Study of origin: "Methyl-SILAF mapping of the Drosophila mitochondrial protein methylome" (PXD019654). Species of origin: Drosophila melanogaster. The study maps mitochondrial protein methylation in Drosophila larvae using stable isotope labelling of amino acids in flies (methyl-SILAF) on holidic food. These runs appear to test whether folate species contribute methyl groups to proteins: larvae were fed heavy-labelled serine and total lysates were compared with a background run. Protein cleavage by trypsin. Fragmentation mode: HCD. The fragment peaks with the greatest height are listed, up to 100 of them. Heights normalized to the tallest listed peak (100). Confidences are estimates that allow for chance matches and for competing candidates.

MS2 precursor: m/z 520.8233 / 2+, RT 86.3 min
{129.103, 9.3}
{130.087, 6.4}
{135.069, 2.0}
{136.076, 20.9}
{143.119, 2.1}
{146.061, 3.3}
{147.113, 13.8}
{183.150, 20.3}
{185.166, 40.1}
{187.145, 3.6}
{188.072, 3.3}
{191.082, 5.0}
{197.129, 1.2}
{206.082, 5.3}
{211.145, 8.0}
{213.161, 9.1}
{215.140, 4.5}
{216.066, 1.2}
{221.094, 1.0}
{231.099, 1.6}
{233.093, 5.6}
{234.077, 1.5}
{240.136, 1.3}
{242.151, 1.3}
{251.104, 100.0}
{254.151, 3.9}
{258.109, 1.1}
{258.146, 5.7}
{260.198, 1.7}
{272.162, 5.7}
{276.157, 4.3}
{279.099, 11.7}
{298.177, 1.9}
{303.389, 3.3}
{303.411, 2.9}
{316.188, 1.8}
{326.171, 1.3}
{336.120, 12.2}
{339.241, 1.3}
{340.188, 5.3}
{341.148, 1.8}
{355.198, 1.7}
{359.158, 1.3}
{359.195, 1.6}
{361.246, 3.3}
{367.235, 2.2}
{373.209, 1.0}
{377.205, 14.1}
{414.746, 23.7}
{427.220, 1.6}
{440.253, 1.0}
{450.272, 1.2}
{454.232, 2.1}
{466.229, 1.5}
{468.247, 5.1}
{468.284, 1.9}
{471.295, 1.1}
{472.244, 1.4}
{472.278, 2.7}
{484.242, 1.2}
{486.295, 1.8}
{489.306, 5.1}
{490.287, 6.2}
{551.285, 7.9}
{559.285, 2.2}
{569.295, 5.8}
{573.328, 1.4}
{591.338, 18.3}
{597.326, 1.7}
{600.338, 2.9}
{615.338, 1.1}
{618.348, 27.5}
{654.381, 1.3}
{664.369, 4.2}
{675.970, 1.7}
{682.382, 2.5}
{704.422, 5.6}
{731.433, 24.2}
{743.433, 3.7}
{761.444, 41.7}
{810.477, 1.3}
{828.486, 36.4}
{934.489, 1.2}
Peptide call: LVPLEQTIK (0.99)
Elemental formula: C48H85N11O14; Explained intensity: 38%; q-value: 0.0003; Neutral mass: 1039.632 Da
Peak assignments: 185.166 = a2, 828.486 = y7, 618.348 = y5, 731.433 = y6, 414.746 = y7 2+, 147.113 = y1, 129.103 = y1-H2O, 213.161 = b2, 130.087 = y1-NH3, 569.295 = int. PLEQT, 340.188 = int. PLE, 468.247 = int. PLEQ, 489.306 = y4, 361.246 = y3, 600.338 = y5-H2O, 472.278 = y4-NH3, 682.382 = int. PLEQTI, 341.148 = int. EQT-H2O, 260.198 = y2, 472.244 = int. LEQT, 359.158 = int. EQT, 810.477 = y7-H2O, 471.295 = y4-H2O